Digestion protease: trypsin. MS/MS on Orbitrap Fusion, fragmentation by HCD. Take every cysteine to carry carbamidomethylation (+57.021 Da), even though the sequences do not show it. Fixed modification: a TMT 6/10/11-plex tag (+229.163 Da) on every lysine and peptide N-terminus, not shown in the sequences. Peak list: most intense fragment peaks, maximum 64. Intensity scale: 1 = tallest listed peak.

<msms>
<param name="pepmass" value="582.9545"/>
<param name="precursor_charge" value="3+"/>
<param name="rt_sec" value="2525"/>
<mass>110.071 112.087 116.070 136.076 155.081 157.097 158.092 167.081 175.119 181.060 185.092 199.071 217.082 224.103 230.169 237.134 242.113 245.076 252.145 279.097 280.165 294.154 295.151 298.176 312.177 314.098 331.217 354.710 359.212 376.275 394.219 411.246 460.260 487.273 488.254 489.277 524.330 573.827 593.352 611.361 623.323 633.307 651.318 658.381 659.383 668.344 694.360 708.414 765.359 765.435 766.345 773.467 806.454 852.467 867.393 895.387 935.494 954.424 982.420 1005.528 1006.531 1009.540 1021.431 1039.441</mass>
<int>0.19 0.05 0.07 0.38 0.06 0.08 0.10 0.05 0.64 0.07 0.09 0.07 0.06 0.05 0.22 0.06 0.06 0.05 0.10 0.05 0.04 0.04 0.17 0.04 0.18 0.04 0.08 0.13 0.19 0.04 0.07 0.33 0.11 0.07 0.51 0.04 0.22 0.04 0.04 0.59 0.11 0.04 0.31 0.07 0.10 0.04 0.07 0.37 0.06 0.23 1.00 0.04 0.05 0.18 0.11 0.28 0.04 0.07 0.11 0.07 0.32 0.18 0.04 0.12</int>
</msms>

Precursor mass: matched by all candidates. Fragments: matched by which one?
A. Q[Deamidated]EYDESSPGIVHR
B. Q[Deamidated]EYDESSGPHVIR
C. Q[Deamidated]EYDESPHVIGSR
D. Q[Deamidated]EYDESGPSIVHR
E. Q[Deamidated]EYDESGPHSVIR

Choice D (Q[Deamidated]EYDESGPSIVHR).

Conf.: firm
Marked peaks:
- y1, 175.12
- y2, 312.18
- y3, 411.25
- y4, 524.33
- y5, 611.36
- y6, 708.41
- y6^2, 354.71
- y7, 765.44
- y8, 852.47
- b1, 359.21
- b2, 488.25
- b3, 651.32
- b4, 766.35
- b5, 895.39
- b6, 982.42
- b7, 1039.44
- y1-NH3, 158.09
- y2-NH3, 295.15
- y3-NH3, 394.22
- y5-H2O, 593.35
- b3-H2O, 633.31
- b7-H2O, 1021.43
- a1, 331.22
- a2, 460.26
- a3, 623.32
- a5, 867.39
- a6, 954.42
- internal GP, 155.08
- internal PS-CO, 157.10
- internal PS-H2O, 167.08
- internal PS, 185.09
- internal ES-H2O, 199.07
- internal ES, 217.08
- internal SGP-H2O, 224.10
- internal VH, 237.13
- internal SGP, 242.11
- internal DE, 245.08
- internal YD, 279.10
- internal PSI-H2O, 280.17
- internal PSI, 298.18
- immonium H, 110.07
- immonium R-NH3, 112.09
- immonium Y, 136.08
- intact tag, 230.17